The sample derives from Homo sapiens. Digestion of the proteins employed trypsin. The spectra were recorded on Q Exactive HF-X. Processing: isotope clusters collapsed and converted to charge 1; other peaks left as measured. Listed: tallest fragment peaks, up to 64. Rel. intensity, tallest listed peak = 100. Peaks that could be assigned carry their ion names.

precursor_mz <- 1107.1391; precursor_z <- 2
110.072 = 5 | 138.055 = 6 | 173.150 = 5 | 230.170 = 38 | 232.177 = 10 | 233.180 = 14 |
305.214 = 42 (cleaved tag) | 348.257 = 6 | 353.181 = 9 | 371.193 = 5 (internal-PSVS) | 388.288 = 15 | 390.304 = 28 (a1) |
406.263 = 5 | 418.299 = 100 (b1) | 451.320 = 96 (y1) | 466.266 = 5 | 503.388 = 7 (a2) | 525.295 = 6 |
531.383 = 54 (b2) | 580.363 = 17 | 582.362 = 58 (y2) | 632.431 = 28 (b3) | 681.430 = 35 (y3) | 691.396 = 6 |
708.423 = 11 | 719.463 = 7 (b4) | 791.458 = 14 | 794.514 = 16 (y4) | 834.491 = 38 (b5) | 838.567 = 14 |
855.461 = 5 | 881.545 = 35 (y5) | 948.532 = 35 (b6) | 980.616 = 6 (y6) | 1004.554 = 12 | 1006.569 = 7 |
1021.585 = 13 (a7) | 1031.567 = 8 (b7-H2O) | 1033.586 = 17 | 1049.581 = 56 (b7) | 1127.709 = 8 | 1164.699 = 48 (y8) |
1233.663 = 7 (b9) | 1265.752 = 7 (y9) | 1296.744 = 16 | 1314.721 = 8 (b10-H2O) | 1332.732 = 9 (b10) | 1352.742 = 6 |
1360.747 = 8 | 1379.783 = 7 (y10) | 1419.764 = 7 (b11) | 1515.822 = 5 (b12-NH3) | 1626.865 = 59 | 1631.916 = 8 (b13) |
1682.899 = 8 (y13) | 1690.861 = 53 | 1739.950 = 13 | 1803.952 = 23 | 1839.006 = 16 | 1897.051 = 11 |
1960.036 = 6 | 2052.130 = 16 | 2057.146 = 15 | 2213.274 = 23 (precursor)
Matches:
1. [TMTpro]-LITSDNTPSVSLVMK[TMTpro] (confidence 99%)
Formula: C85[13C]14H171N19[15N]4O30S
Monoisotopic mass: 2212.2634 Da
Precursor error: +0.1 ppm
Share of listed intensity explained: 63%
Bond coverage: 13 of 14
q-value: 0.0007
From protein: Inactive phospholipase C-like protein 1 (PLCL1, Q15111)
Organism: Homo sapiens
Order taken from the database: P8-S9